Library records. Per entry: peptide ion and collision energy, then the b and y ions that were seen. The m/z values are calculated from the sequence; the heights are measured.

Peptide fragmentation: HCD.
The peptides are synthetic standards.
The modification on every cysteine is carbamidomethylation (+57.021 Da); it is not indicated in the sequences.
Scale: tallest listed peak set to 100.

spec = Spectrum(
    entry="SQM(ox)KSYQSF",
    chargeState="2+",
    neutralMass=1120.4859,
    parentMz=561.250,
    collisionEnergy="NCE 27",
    ms2=[(166.09, 53, "y1"), (216.10, 54, "b2"), (253.12, 100, "y2"), (363.13, 8, "b3"), (371.17, 3, "b6(2+)"), (381.18, 7, "y3"), (435.19, 15, "b7(2+)"), (478.71, 20, "b8(2+)"), (491.23, 7, "b4"), (517.73, 4, "y8(2+)"), (544.24, 6, "y4"), (578.26, 8, "b5"), (631.27, 1, "y5"), (741.32, 17, "b6"), (759.37, 11, "y6"), (869.38, 29, "b7"), (906.40, 30, "y7"), (956.41, 7, "b8")]
)

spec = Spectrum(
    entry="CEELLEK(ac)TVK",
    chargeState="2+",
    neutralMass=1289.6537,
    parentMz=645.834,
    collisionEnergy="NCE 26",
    ms2=[(147.11, 17, "y1"), (246.18, 6, "y2"), (290.08, 82, "b2"), (347.23, 16, "y3"), (419.12, 74, "b3"), (517.33, 23, "y4"), (532.21, 33, "b4"), (759.46, 91, "y6"), (872.55, 65, "y7"), (944.44, 2, "b7"), (1001.59, 100, "y8"), (1130.63, 11, "y9")]
)

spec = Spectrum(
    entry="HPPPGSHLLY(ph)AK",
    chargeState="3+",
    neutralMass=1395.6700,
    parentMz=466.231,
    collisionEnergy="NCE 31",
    ms2=[(147.11, 9, "y1"), (218.15, 8, "y2"), (235.12, 35, "b2"), (287.14, 5, "b6(2+)"), (355.67, 14, "b7(2+)"), (412.21, 5, "b8(2+)"), (412.71, 8, "y6(2+)"), (456.22, 2, "y7(2+)"), (461.18, 22, "y3"), (468.76, 2, "b9(2+)"), (484.73, 3, "y8(2+)"), (486.25, 2, "b5"), (533.26, 52, "y9(2+)"), (573.28, 17, "b6"), (574.26, 41, "y4"), (581.79, 100, "y10(2+)"), (630.31, 30, "y11(2+)"), (687.35, 26, "y5"), (710.34, 4, "b7"), (824.41, 4, "y6"), (911.44, 2, "y7"), (968.46, 4, "y8"), (1065.51, 18, "y9"), (1162.57, 2, "y10")]
)

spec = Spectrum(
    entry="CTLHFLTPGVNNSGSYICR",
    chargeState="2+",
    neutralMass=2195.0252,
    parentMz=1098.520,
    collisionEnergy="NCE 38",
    ms2=[(175.12, 15, "y1"), (262.09, 17, "b2"), (335.15, 7, "y2"), (375.17, 7, "b3"), (448.23, 5, "y3"), (512.23, 54, "b4"), (659.30, 38, "b5"), (755.35, 5, "y6"), (772.38, 12, "b6"), (956.43, 5, "y8"), (1070.47, 12, "y9"), (1226.56, 5, "y11"), (1323.61, 100, "y12"), (1424.66, 26, "y13"), (1537.74, 19, "y14"), (1684.81, 5, "y15")]
)

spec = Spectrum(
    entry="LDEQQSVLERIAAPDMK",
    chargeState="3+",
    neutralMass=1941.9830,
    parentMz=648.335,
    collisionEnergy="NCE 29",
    ms2=[(147.11, 12, "y1"), (229.12, 40, "b2"), (278.15, 60, "y2"), (358.16, 12, "b3"), (451.25, 8, "y8(2+)"), (486.22, 8, "b4"), (490.23, 26, "y4"), (515.77, 10, "y9(2+)"), (561.27, 11, "y5"), (572.31, 47, "y10(2+)"), (599.81, 2, "b10(2+)"), (614.28, 3, "b5"), (621.85, 20, "y11(2+)"), (632.31, 9, "y6"), (665.36, 79, "y12(2+)"), (727.39, 2, "b13(2+)"), (729.39, 88, "y13(2+)"), (745.39, 2, "y7"), (793.42, 49, "y14(2+)"), (833.43, 2, "b15(2+)"), (857.94, 81, "y15(2+)"), (915.46, 100, "y16(2+)"), (1030.54, 6, "y9"), (1143.62, 3, "y10"), (1329.72, 2, "y12")]
)

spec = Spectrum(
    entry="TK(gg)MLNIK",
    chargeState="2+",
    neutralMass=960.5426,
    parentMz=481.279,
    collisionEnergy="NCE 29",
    ms2=[(147.11, 28, "y1"), (260.20, 12, "y2"), (344.19, 14, "b2"), (374.24, 17, "y3"), (430.75, 16, "y6(2+)"), (475.23, 8, "b3"), (487.32, 21, "y4"), (588.32, 7, "b4"), (618.36, 100, "y5"), (702.36, 37, "b5"), (815.44, 5, "b6"), (860.50, 9, "y6")]
)

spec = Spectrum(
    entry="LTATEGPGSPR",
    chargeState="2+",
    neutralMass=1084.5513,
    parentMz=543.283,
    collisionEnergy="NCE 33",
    ms2=[(175.12, 4, "y1"), (215.14, 32, "b2"), (257.14, 5, "y5(2+)"), (272.17, 18, "y2"), (285.65, 1, "y6(2+)"), (350.17, 1, "y7(2+)"), (359.20, 4, "y3"), (387.22, 4, "b4"), (400.70, 5, "y8(2+)"), (416.23, 3, "y4"), (436.22, 2, "y9(2+)"), (486.74, 3, "y10(2+)"), (513.28, 44, "y5"), (516.27, 3, "b5"), (570.30, 100, "y6"), (699.34, 48, "y7"), (800.39, 53, "y8"), (871.43, 81, "y9"), (972.47, 17, "y10")]
)